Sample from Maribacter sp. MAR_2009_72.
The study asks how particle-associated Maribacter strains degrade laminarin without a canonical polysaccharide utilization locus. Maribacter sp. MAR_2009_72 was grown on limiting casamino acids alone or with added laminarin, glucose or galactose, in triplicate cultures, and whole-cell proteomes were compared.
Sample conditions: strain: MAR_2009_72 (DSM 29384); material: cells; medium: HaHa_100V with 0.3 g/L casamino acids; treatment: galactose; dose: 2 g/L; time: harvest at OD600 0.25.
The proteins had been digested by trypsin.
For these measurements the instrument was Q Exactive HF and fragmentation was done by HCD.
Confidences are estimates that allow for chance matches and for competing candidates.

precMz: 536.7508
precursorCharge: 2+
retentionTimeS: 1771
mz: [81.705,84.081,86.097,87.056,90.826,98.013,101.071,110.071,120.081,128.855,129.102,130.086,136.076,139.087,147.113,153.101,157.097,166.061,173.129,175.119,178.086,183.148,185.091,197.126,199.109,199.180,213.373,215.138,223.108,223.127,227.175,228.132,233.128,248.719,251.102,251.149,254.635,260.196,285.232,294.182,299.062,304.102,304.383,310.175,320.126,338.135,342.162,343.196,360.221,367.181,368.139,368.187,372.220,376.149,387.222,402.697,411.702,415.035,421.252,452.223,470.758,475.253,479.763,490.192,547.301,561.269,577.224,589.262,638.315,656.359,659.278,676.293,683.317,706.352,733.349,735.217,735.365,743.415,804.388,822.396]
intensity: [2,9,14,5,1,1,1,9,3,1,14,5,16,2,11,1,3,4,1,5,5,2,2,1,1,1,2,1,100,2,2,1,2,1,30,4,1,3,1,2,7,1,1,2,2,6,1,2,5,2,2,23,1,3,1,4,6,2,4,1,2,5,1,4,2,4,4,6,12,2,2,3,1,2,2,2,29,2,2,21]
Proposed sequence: SYSPYDNVK (prob. 0.99)
Mods: none
Monoisotopic mass: 1071.4873 Da
Mass error: -0.2 ppm
Explained intensity: 71%
Bond coverage: 6 of 8
Precursor neutral mass: 1071.487 Da
Order not fixed by the main ion series: S1-Y2, N7-V8
Fragment annotation: a2 (223.11), b2 (251.10), y6 (735.37), y6 2+ (368.19), y7 (822.40), imm(Y) (136.08), y1-H2O (129.10), y5 (638.32), y1 (147.11), imm(K-NH3) (84.08), y7 2+ (411.70), b3 (338.14), internal-PYDNV (589.26), y4 (475.25), y3 (360.22), imm(N) (87.06), y1-NH3 (130.09), internal-PYDN (490.19), y7-H2O 2+ (402.70), internal-SP-CO (157.10), internal-PYD (376.15), internal-SP (185.09), b3-H2O (320.13), y3-NH3 (343.20), y7-H2O (804.39)